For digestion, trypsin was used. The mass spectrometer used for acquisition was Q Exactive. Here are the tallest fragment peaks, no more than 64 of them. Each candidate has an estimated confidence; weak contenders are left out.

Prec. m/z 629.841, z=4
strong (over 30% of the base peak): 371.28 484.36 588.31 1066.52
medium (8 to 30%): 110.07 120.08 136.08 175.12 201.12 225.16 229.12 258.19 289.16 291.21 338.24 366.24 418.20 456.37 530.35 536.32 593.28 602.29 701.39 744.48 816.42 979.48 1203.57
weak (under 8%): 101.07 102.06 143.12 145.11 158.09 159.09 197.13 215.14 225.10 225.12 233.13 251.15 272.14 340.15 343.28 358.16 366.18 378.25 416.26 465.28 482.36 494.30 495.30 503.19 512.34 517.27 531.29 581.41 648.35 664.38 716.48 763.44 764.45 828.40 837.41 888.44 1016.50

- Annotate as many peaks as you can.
  y1 = 175.12 | y2 = 289.16 | y3 = 418.20 | y4 = 531.29 | y5 = 588.31 | y6 = 701.39 | y7 = 816.42 | y8 = 979.48 | y9 = 1066.52 | y10 = 1203.57 | y10++ = 602.29 | y14++ = 837.41 | b1 = 258.19 | b2 = 371.28 | b3 = 484.36 | b4 = 581.41 | b5 = 744.48 | y1-NH3 = 158.09 | y2-NH3 = 272.14 | y10-H2O++ = 593.28 | y14-H2O++ = 828.40 | a2 = 343.28 | a3 = 456.37 | a5 = 716.48 | int VE-CO = 201.12 | int HS = 225.10 | int VE = 229.12 | int LH = 251.15 | int ELD-H2O = 340.15 | int ELD = 358.16 | int DLH = 366.18 | int HSYD = 503.19 | Imm-E = 102.06 | Imm-H = 110.07 | Imm-Y = 136.08 | cleaved tag = 145.11

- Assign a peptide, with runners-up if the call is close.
  [iTRAQ4plex]-LILPYVELDLHSYDLGIENR
Match probability: 0.99
Could also be: n/a

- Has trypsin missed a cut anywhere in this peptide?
  No site was missed.

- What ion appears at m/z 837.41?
  The ion y14++ accounts for m/z 837.41: the last 14 residues (ELDLHSYDLGIENR), charge 2+.

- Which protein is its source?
  Isocitrate dehydrogenase [NADP] cytoplasmic (Idh1, O88844), residues 30 to 49.